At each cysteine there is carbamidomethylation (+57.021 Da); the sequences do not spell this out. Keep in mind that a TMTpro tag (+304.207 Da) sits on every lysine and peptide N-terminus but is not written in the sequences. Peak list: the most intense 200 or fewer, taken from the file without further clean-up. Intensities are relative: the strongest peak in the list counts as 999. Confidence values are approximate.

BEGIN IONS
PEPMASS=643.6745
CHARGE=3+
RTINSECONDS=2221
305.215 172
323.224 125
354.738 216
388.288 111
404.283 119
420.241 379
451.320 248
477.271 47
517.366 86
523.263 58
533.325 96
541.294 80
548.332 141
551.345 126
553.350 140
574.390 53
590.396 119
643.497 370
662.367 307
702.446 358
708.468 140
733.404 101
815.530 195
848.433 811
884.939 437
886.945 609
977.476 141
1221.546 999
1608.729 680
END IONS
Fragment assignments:
* 451.320 = y1 +K
* 708.468 = y3 +TR
* 354.738 = y3^2
* 541.294 = y6^2 +EED
* 420.241 = b1 +D
* 533.325 = b2 +L
* 662.367 = b3 +E
* 733.404 = b4 +A
* 848.433 = b5 +D
* 977.476 = b6 +E
* 1221.546 = b8 +ED
* 590.396 = y2-NH3
* 305.215 = cleaved tag
Interpretation: DLEADEEDTRK (prob. 0.99)
Molecular formula: C68[13C]14H135N17[15N]4O31
Calculated mass: 1927.9984 Da
Share of listed intensity explained: 51%
Protein: Eukaryotic translation initiation factor 2 subunit 2 (EIF2S2, P20042)
Protein's organism: Homo sapiens
Measured neutral mass: 1928.002 Da

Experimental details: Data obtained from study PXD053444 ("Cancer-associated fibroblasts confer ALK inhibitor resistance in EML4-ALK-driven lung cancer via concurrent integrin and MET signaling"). Sample: Homo sapiens. Sample conditions: run type: fraction series; extract: whole proteome (no phospho-enrichment); tmt channels: vehicle (DMSO) or ALK inhibitor (AL1), monoculture or coculture with fibroblasts, 4 replicates each; fraction: 02. Digestion protease: trypsin. Acquisition was done on Q Exactive.